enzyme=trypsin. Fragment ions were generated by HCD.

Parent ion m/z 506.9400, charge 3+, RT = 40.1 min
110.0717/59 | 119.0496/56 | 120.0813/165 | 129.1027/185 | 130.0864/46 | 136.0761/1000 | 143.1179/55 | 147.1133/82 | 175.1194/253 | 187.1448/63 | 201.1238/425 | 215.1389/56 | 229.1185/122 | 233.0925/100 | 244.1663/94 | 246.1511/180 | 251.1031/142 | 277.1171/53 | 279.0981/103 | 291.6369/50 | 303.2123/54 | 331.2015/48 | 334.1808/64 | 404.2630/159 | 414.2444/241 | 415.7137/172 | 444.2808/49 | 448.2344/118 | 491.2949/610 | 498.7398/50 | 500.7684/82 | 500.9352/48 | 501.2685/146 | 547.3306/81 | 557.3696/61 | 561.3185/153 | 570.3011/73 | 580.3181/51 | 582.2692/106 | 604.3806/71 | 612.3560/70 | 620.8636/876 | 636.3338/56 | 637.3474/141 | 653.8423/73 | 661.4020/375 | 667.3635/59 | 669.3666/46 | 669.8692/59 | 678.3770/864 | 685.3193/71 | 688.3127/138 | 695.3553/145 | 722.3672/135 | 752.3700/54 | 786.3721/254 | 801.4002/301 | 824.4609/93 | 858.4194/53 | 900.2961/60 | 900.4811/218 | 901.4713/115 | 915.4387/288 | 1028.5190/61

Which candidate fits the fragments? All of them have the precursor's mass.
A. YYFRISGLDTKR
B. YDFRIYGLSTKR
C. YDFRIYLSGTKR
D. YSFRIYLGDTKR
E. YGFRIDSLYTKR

Answer: B
Matched b and y ions by option: 6 for A, 19 for B, 14 for C, 10 for D and 6 for E.

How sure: high, 99%
Ions assigned:
ion	m/z
Imm-Y	136.0761
y10 2+	620.8636
y11 2+	678.3770
y4	491.2949
internal LS	201.1238
y6	661.4020
b7	915.4387
y1	175.1194
y10 3+	414.2444
y4 2+	246.1511
Imm-F	120.0813
y3	404.2630
p-NH3 3+	501.2685
b5	695.3553
a2	251.1031
b4	582.2692
b2	279.0981
y7	824.4609
y9 2+	547.3306
y5	604.3806
y10-NH3 2+	612.3560
b8	1028.5190
y11-NH3 2+	669.8692
y2	303.2123
b6	858.4194
b4 2+	291.6369
p-H2O 3+	500.9352
y6 2+	331.2015
y11-H2O 2+	669.3666